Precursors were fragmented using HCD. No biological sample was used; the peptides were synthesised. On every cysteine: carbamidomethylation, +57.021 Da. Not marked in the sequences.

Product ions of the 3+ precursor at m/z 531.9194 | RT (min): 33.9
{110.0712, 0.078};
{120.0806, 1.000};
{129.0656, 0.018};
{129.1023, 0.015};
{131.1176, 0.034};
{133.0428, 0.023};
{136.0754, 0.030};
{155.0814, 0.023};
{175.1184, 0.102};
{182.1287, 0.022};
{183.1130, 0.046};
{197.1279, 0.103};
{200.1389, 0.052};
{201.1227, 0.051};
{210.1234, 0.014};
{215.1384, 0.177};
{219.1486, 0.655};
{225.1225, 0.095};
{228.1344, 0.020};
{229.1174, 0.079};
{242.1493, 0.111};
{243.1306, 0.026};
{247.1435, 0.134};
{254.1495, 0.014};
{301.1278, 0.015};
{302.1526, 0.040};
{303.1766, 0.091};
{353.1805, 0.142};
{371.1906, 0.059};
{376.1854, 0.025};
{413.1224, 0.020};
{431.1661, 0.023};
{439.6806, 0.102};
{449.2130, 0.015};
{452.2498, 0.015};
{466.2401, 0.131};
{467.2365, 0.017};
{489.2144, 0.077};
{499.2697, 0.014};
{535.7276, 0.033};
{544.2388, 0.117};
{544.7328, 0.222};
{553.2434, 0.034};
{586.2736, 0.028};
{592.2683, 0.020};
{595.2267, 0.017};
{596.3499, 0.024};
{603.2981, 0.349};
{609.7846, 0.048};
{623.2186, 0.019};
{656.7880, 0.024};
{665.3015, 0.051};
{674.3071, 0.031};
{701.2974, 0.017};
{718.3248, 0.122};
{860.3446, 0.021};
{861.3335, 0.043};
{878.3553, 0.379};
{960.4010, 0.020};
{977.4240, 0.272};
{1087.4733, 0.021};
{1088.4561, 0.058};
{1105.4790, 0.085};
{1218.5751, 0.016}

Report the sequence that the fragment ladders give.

Precursor at m/z 531.9194 and 3+, hence neutral mass 1592.736 Da.

y fragments, read from the C-terminus, starting with one water and one proton (19.018):
y1 175.1184: +156.1006 = R
y2 303.1766: +128.0582 = Q
y3 466.2401: +163.0635 = Y
y4 603.2981: +137.0580 = H
y5 718.3248: +115.0267 = D
y6 878.3553: +160.0305 = C(+57.02)
y7 977.4240: +99.0687 = V
y8 1105.4790: +128.0550 = Q
y9 1218.5751: +113.0961 = L/I
What remains between the final y ion and the whole peptide (MH+)? 375.17 = residues not identified by this step

The b ions, taken from the N-terminus, build up from a proton (1.007):
b2 247.1435: +246.1362 = possibly F + V (order not shown)
b3 376.1854: +129.0419 = E

These singly charged ions give only part of the sequence: (246.1362 Da)ELQVCDHYQR. Any L could be I.

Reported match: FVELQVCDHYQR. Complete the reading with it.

246.1362 = FV (calculated 246.137)
Its calculated mass is 1592.741 Da, and the precursor gives 1592.736.

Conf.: near certain
Interpreted peaks:
120.08  imm(F)
219.15  a2
878.36  y6
603.30  y4
977.42  y7
544.73  y8-NH3++
353.18  int(ELQ-H2O)
247.14  b2
466.24  y3
718.32  y5
544.24  y8-H2O++
242.15  int(LQ)
175.12  y1
439.68  y6++
303.18  y2
1105.48  y8
229.12  int(VE)
110.07  imm(H)
489.21  y7++
371.19  int(ELQ)
1088.46  y8-NH3
200.14  int(QV-CO)
201.12  int(VE-CO)
665.30  y10-H2O++
609.78  y9++
861.33  y6-NH3
302.15  y4++
553.24  y8++
674.31  y10++
136.08  imm(Y)
586.27  y4-NH3
376.19  b3
431.17  y6-NH3++
133.04  imm(C(cam))
860.34  y6-H2O
1087.47  y8-H2O
413.12  int(CDH)
228.13  int(QV)
960.40  y7-NH3
701.30  y5-NH3
1218.58  y9
301.13  int(HY)
449.21  y3-NH3